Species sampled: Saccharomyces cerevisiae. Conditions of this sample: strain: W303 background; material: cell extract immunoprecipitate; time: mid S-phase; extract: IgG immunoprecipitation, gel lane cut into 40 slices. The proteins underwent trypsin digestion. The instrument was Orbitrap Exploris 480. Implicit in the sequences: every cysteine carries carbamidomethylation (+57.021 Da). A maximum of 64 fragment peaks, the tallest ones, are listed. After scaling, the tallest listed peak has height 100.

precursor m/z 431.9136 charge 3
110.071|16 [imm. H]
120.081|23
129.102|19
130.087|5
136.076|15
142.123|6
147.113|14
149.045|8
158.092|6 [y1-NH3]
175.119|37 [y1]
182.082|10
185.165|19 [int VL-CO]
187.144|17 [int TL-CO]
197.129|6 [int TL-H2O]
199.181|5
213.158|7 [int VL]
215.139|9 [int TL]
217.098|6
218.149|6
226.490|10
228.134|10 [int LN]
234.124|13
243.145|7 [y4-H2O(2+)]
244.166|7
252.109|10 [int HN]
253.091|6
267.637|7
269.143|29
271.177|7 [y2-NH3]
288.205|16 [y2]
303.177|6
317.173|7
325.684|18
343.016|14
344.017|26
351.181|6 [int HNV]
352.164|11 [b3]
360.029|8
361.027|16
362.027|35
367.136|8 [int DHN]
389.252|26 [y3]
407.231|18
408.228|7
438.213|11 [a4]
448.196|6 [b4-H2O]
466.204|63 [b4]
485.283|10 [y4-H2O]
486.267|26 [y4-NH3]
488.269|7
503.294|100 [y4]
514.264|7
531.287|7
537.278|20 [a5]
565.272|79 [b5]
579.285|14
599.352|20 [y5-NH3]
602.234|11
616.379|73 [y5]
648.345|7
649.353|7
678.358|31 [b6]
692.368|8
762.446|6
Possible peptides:
  VDHNVLLNTLR (99%)
Modifications: none; Molecular formula: C56H96N18O17; Monoisotopic mass: 1292.7201 Da; Bond coverage: 8 of 10; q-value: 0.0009; Protein's organism: Saccharomyces cerevisiae